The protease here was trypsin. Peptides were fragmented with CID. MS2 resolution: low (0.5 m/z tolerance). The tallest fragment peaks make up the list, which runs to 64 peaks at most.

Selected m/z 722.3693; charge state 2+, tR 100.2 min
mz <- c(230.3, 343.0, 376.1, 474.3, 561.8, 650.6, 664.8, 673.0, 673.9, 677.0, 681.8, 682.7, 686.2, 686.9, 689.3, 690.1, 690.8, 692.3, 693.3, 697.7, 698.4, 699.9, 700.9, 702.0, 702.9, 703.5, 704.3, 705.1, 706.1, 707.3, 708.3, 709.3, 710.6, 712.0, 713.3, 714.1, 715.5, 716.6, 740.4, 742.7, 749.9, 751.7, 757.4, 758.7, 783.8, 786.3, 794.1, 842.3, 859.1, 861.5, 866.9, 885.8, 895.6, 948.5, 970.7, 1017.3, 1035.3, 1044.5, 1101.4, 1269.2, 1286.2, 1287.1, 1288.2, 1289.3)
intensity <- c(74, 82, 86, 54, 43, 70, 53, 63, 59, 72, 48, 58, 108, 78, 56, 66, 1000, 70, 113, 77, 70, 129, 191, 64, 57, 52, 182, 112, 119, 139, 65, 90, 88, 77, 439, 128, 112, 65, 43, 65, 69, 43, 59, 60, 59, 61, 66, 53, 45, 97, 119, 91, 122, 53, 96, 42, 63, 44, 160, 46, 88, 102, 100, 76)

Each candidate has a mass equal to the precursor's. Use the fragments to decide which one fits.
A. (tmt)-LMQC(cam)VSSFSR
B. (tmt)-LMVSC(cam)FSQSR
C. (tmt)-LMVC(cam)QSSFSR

A fits best. Matching b and y ions: 10 for A, 5 for B and 8 for C.

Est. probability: 0.99
Assignments: b1 at 343.0, b2 at 474.3, precursor-H2O++ at 713.3, y7 at 842.3, b5 at 861.5, b6 at 948.5, y8 at 970.7, y9 at 1101.4